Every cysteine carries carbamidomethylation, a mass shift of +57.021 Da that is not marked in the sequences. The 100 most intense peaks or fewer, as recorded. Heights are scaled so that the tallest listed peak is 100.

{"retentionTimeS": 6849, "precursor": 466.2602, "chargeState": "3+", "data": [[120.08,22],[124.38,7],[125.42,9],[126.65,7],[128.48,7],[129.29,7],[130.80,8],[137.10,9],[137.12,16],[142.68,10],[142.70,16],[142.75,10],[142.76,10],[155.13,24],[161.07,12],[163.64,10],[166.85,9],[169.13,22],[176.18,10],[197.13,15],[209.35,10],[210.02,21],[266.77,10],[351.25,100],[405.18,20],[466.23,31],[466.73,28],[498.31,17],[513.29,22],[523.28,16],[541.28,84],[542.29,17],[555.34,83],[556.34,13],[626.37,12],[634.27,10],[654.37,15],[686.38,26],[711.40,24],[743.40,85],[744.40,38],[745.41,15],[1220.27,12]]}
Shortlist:
1. K[+8.0142]FGEAIGMGFPVK[+8.0142] | 99%
Mods: a heavy SILAC label on K1 and a heavy SILAC label on K13
Molecular formula: C53[13C]12H101N11[15N]4O16S
Calculated mass: 1395.7555 Da
Backbone bonds with an ion: 7 of 12
Neutral mass: 1395.759 Da
Fragment ions: 155.13 = y1, 351.25 = y3, 498.31 = y4, 555.34 = y5, 686.38 = y6, 743.40 = y7, 541.28 = b5, 654.37 = b6, 711.40 = b7, 137.12 = y1-H2O, 523.28 = b5-H2O, 513.29 = a5, 169.13 = int PV-CO, 197.13 = int PV, 405.18 = int FGEA, 120.08 = immonium F, 542.29 = b5 isotope, 556.34 = y5 isotope, 744.40 = y7 isotope, 745.41 = y7 2nd isotope

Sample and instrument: The sample was obtained from Homo sapiens. The study captures proteins bound to CGG repeat RNA inside cells to find regulators of repeat-associated non-AUG (RAN) translation in FXTAS. HEK293T cells were SILAC-labelled, with light cells expressing a PP7-tagged AUG-nLuc control RNA, medium cells a CGG100 repeat RNA and heavy cells a GGGGCC70 repeat RNA. Tagged RNAs were pulled down via FLAG-tagged PP7 coat protein under basal conditions or after thapsigargin-induced stress, in two independent experiments. Conditions of this sample: strain: HEK293T; material: cells; extract: FLAG pull-down of PP7-tagged RNA. Digestion protease: trypsin. These are HCD spectra acquired on Orbitrap Fusion.